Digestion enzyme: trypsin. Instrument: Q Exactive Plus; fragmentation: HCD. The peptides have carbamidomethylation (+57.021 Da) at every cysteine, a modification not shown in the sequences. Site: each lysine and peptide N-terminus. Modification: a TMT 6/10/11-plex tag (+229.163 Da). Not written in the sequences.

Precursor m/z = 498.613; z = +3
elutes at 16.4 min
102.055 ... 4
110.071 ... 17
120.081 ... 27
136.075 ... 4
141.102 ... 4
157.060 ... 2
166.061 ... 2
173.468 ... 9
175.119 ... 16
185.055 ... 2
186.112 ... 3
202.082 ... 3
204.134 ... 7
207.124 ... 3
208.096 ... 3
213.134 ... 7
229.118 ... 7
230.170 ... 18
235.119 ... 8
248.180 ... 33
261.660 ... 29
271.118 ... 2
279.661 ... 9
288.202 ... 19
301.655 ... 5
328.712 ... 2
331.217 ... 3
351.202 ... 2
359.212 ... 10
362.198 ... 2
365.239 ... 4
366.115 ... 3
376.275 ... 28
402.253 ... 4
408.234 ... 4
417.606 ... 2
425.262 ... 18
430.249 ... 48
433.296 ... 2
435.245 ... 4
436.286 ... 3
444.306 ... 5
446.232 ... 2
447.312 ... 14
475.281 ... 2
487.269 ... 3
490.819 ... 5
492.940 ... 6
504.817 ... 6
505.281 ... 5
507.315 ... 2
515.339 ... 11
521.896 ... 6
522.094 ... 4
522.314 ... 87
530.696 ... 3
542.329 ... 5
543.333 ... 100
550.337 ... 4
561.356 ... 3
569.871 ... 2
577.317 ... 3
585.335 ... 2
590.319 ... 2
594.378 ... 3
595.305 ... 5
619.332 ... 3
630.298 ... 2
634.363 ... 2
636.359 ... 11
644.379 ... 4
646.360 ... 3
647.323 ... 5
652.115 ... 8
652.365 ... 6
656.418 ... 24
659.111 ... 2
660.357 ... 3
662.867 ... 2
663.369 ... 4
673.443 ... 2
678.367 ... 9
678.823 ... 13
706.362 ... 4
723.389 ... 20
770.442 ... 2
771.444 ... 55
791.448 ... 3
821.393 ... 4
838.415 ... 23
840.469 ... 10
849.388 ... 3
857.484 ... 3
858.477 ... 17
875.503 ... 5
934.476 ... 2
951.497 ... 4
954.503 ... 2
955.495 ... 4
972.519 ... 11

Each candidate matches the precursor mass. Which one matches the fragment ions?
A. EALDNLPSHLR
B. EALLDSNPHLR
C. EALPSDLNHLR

Candidate B: EALLDSNPHLR.

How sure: 99%
Fragment ions:
  102.06 immonium E
  110.07 immonium H
  175.12 y1
  202.08 internal-SN
  207.12 internal-PH-CO
  213.13 y3++
  229.12 internal-LD
  230.17 tag ion
  235.12 internal-PH
  261.66 y4++
  288.20 y2
  331.22 a1
  359.21 b1
  362.20 y6++
  402.25 a2
  408.23 y3-NH3
  425.26 y3
  430.25 b2
  492.94 parent-NH3+++
  515.34 a3
  522.31 y4
  543.33 b3
  595.31 b9-NH3++
  619.33 y5-NH3
  636.36 y5
  656.42 b4
  660.36 b10++
  706.36 y6-NH3
  723.39 y6
  771.44 b5
  821.39 y7-NH3
  838.42 y7
  840.47 b6-H2O
  858.48 b6
  934.48 y8-NH3
  951.50 y8
  954.50 b7-H2O
  955.50 b7-NH3
  972.52 b7